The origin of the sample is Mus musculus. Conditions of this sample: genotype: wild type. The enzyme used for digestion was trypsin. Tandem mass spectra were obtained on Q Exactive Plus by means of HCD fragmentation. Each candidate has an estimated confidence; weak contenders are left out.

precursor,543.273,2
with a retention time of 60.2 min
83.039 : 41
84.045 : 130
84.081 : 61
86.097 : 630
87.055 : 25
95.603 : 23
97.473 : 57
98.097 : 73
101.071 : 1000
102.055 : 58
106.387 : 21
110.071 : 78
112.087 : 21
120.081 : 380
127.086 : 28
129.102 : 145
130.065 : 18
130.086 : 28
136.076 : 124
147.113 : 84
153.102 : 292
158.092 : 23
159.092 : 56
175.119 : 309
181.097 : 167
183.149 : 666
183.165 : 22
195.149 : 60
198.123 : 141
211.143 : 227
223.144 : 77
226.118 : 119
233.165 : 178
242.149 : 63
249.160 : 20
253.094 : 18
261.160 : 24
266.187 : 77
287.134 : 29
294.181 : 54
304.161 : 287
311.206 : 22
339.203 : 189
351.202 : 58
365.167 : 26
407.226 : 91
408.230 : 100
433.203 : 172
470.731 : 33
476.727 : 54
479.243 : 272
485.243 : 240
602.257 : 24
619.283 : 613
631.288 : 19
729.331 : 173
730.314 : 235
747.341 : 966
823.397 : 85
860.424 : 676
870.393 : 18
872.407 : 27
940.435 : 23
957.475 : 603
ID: (cam)-APIQWEER (0.90)
Molecular formula: C48H72N14O15; Protein: Isocitrate dehydrogenase [NAD] subunit alpha, mitochondrial (Idh3a, Q9D6R2); Protein positions: 59-66; Taxon: Mus musculus; Measured neutral mass: 1084.531 Da
Peak labels: 101.07 = a1, 747.34 = y5, 860.42 = y6, 183.15 = internal PI-CO, 86.10 = immonium L/I, 619.28 = y4, 957.48 = y7, 175.12 = y1, 304.16 = y2, 479.24 = y7 2+, 730.31 = y5-NH3, 211.14 = internal PI, 339.20 = b3, 729.33 = y5-H2O, 433.20 = y3, 198.12 = a2, 84.05 = immonium E-H2O, 226.12 = b2, 242.15 = internal IQ, 102.06 = immonium E, 159.09 = immonium W, 470.73 = y7-NH3 2+, 287.13 = y2-NH3, 365.17 = y5-H2O 2+, 602.26 = y4-NH3, 158.09 = y1-NH3, 311.21 = a3, 112.09 = immonium R-NH3